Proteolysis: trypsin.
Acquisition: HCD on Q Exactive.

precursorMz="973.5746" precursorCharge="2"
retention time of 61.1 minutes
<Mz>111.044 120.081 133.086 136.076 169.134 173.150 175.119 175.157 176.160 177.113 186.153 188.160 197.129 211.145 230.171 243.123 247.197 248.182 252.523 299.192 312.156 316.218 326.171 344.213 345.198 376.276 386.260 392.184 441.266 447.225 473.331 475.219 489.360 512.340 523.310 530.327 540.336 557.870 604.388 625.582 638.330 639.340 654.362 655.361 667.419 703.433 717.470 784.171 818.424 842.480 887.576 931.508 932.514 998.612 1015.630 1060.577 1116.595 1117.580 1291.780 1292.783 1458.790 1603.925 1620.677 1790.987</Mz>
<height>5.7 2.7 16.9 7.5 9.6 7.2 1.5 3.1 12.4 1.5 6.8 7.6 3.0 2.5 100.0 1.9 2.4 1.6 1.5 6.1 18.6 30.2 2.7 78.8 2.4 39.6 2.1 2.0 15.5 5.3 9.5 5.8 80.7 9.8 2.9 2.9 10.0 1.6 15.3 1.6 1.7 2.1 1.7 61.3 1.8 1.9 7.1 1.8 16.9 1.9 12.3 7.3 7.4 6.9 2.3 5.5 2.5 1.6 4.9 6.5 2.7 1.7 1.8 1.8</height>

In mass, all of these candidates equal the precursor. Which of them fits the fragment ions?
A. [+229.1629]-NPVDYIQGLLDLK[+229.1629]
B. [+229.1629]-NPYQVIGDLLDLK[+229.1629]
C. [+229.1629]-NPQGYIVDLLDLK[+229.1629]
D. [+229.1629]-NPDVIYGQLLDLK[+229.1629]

A fits best. Matching the b and y ions to the spectrum gives 14 for A, 7 for B, 7 for C and 11 for D.

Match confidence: 99%
Ions assigned: 136.08 is immonium Y | 169.13 is int PV-CO | 197.13 is int PV | 230.17 is cleaved tag | 312.16 is int PVD | 316.22 is a1 | 344.21 is b1 | 376.28 is y1 | 392.18 is int DYI | 441.27 is b2 | 475.22 is int PVDY | 489.36 is y2 | 512.34 is a3 | 523.31 is b3-NH3 | 540.34 is b3 | 604.39 is y3 | 638.33 is b4-NH3 | 655.36 is b4 | 717.47 is y4 | 818.42 is b5 | 887.58 is y6 | 931.51 is b6 | 932.51 is b6 iso1 | 998.61 is y7-NH3 | 1015.63 is y7 | 1116.60 is b8 | 1291.78 is y9 | 1292.78 is y9 iso1